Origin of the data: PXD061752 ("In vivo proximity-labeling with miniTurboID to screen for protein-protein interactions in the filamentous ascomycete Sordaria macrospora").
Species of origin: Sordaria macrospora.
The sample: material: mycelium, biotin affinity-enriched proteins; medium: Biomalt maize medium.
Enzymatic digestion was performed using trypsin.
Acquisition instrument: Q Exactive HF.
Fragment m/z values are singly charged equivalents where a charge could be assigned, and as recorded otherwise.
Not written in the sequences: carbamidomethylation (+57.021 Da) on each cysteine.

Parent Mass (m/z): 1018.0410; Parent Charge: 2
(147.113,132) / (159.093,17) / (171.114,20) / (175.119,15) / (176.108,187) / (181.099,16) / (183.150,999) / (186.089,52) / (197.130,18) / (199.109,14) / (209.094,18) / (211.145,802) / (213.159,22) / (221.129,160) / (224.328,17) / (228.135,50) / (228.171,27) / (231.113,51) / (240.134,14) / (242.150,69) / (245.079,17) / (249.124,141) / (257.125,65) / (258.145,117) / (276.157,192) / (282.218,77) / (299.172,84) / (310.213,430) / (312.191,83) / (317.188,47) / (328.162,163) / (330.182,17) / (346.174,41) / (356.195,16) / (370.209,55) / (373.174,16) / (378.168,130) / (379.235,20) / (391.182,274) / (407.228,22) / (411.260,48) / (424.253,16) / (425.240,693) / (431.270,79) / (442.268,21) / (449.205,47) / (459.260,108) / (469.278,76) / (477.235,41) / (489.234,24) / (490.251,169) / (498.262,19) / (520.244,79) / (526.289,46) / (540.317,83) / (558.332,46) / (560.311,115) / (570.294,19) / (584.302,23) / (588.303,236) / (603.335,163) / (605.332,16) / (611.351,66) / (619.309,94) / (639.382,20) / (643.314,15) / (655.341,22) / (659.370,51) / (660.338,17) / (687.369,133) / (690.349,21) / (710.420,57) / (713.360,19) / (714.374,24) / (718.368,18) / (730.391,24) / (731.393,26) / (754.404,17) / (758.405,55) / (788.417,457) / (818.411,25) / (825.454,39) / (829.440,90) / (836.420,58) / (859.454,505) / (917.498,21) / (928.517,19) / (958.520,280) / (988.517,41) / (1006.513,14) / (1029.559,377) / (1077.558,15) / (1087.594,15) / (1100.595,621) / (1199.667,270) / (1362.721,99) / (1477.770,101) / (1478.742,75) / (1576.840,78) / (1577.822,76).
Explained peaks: 147.113: y1 +K; 276.157: y2 +E; 391.182: y3 +D; 490.251: y4 +V; 603.335: y5 +L; 731.393: y6 +Q; 788.417: y7 +G; 859.454: y8 +A; 958.520: y9 +V; 1029.559: y10 +A; 1100.595: y11 +A; 1199.667: y12 +V; 1362.721: y13 +Y; 1477.770: y14 +D; 1576.840: y15 +V; 249.124: b2 +FT; 346.174: b3 +P; 459.260: b4 +I; 558.332: b5 +V; 836.420: b7 +DY; 1006.513: b9 +VA; 1077.558: b10 +A; 258.145: y2-H2O; 373.174: y3-H2O; 714.374: y6-NH3; 231.113: b2-H2O; 328.162: b3-H2O; 540.317: b5-H2O; 655.341: b6-H2O; 818.411: b7-H2O; 988.517: b9-H2O; 221.129: a2; 171.114: internal VA; 181.099: internal TP-H2O; 183.150: internal PI-CO; 186.089: internal GQ; 199.109: internal TP; 211.145: internal PI; 213.159: internal IV; 228.135: internal VAG; 242.150: internal QL; 245.079: internal DE; 257.125: internal AGQ; 299.172: internal GQL; 310.213: internal PIV; 312.191: internal TPI; 356.195: internal VAGQ; 370.209: internal AGQL; 378.168: internal VDY; 411.260: internal TPIV; 425.240: internal PIVD; 449.205: internal DYVA; 477.235: internal VDYV; 588.303: internal PIVDY; 687.369: internal PIVDYV
ID: FTPIVDYVAAVAGQLVDEK (0.99)
PTMs: none
Elemental formula: C94H147N21O29
Error: +0.0 ppm
Backbone bonds with an ion: 17 of 18
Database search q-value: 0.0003
Protein's organism: Sordaria macrospora